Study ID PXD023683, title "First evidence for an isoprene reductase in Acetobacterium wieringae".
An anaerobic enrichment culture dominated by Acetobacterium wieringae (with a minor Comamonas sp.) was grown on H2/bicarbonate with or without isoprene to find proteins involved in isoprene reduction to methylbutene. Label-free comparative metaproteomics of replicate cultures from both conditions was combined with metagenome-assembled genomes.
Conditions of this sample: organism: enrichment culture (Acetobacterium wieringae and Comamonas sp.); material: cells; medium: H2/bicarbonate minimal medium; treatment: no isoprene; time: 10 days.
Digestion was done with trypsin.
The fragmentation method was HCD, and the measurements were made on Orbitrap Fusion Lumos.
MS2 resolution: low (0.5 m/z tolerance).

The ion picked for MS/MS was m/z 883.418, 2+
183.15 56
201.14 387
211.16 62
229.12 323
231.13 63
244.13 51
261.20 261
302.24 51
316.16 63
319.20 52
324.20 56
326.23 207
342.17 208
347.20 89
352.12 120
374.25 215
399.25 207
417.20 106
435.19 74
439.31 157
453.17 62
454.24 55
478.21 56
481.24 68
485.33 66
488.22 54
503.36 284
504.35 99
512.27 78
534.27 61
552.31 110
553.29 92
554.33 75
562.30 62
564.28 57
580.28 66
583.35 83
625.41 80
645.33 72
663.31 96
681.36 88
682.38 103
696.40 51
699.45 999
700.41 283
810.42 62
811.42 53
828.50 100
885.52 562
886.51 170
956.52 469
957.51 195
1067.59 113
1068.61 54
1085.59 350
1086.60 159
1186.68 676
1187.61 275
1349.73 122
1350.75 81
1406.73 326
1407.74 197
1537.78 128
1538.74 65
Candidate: EVMGYTEAGEPVEINK
Confidence in the match: high, 99%
PTMs: none
Molecular formula: C76H120N18O28S
Calculated monoisotopic mass: 1764.8240 Da
Intensity explained: 80%
Bond coverage: 12 of 15
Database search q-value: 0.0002
Neutral mass: 1764.821 Da
Fragment ions: 201.14 -> a2; 211.16 -> b2-H2O; 229.12 -> b2; 244.13 -> y2-NH3; 261.20 -> y2; 342.17 -> b3-H2O; 374.25 -> y3; 399.25 -> b4-H2O; 417.20 -> b4; 485.33 -> y4-H2O; 503.36 -> y4; 504.35 -> y4 isotope; 552.31 -> a5; 562.30 -> b5-H2O; 580.28 -> b5; 663.31 -> b6-H2O; 681.36 -> b6; 682.38 -> y6-NH3; 699.45 -> y6; 700.41 -> y6 isotope; 810.42 -> b7; 828.50 -> y7; 885.52 -> y8; 886.51 -> y8 isotope; 956.52 -> y9; 957.51 -> y9 isotope; 1067.59 -> y10-H2O or b10; 1085.59 -> y10; 1086.60 -> y10 isotope; 1186.68 -> y11; 1187.61 -> y11 isotope; 1349.73 -> y12; 1350.75 -> y12 isotope; 1406.73 -> y13; 1407.74 -> y13 isotope; 1537.78 -> y14; 1538.74 -> y14 isotope